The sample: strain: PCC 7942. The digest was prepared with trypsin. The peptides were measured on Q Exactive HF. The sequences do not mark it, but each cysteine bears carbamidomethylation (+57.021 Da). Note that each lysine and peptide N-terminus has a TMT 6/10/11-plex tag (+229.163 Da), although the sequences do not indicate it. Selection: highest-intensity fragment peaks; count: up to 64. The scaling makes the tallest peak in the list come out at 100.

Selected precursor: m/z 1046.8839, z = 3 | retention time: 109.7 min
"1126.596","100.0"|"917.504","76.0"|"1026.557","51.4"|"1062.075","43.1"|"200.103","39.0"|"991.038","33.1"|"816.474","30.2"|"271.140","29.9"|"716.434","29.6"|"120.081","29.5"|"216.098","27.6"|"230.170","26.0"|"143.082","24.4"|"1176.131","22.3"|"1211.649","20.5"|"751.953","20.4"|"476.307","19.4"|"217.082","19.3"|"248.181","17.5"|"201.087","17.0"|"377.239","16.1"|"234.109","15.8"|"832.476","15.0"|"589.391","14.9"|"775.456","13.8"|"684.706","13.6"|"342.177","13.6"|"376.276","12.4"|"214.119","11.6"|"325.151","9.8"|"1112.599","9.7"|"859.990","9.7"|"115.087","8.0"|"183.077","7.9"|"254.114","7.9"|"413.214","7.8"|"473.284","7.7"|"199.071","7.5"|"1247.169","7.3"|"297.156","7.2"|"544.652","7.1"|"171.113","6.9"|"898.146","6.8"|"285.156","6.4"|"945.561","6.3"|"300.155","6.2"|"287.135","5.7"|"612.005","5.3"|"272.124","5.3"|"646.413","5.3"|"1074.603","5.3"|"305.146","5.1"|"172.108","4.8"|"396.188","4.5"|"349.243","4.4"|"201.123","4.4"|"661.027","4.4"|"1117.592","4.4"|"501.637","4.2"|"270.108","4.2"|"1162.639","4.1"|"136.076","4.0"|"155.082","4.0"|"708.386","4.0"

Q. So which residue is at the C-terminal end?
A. S, serine.

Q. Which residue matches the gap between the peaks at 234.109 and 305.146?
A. The residue matching the gap of 71.037 is alanine (A), residue mass 71.037.

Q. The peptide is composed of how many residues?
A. The peptide is 27 residues long.

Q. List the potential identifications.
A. FVLGEGIEKAESDFAAEVAAQAAAAQS
Posterior probability: 0.99

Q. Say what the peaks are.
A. {"115.087": "internal-AA-CO", "120.081": "immonium F", "143.082": "internal-AA", "171.113": "internal-LG", "172.108": "internal-AQ-CO", "183.077": "internal-AE-H2O", "200.103": "internal-AQ", "201.087": "internal-AE", "214.119": "internal-AAA", "216.098": "y2-H2O", "217.082": "y2-NH3", "230.170": "intact tag", "234.109": "y2", "254.114": "internal-AAE-H2O", "271.140": "internal-AAQ", "272.124": "internal-AAE", "285.156": "internal-AAAA", "287.135": "y3-H2O", "300.155": "internal-LGE", "305.146": "y3", "342.177": "internal-AAQA", "349.243": "a1", "377.239": "b1", "476.307": "b2", "589.391": "b3", "646.413": "b4", "716.434": "b9++", "751.953": "b10++", "775.456": "b5", "816.474": "b11++", "832.476": "b6", "859.990": "b12++", "917.504": "b13++", "945.561": "b7", "991.038": "b14++", "1026.557": "b15++", "1062.075": "b16++", "1074.603": "b8", "1117.592": "b17-H2O++", "1126.596": "b17++", "1176.131": "b18++", "1211.649": "b19++", "1247.169": "b20++"}

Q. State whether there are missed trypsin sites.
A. 1, namely after K9.